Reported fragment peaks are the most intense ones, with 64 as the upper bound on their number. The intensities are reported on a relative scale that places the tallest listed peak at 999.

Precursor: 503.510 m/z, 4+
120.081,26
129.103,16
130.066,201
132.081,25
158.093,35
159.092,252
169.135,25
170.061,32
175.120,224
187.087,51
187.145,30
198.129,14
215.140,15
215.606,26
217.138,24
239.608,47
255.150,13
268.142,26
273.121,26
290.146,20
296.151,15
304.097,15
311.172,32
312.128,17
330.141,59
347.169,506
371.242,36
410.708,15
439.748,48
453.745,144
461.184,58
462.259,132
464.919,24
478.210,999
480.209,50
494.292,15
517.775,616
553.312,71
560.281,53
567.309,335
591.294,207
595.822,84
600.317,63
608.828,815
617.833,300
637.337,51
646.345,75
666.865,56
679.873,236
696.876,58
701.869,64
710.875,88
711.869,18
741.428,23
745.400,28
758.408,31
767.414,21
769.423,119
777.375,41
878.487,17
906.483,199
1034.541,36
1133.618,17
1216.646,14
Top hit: TLRPETAHQVTWLMGDR
Estimated confidence: high
Alternative assignments: -
Chemical formula: C87H139N27O26S; Calculated mass: 2010.0105 Da; Bonds covered: 13 of 16; Neutral mass: 2010.011 Da; Termini: one end was not made by the enzyme
Peak identities: 158.093 [y1-NH3], 159.092 [imm(W)], 175.120 [y1], 187.145 [a2], 215.140 [b2], 239.608 [y4(2+)], 273.121 [y2-NH3], 290.146 [y2], 296.151 [y5(2+)], 304.097 [internal MGD], 330.141 [y3-NH3], 347.169 [y3], 371.242 [b3], 453.745 [b8(2+)], 461.184 [y4-NH3], 478.210 [y4], 517.775 [b9(2+)], 567.309 [b10(2+)], 591.294 [y5], 608.828 [b11-H2O(2+)], 617.833 [b11(2+)], 637.337 [y16(3+)], 701.869 [b12-H2O(2+)], 710.875 [b12(2+)], 741.428 [a7], 758.408 [b13-H2O(2+)], 767.414 [b13(2+)], 769.423 [b7], 777.375 [y6], 878.487 [a8], 906.483 [b8], 1034.541 [b9], 1133.618 [b10], 1216.646 [b11-H2O]

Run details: The proteins had been digested by trypsin. Mass spectrometer Q Exactive, fragmentation HCD.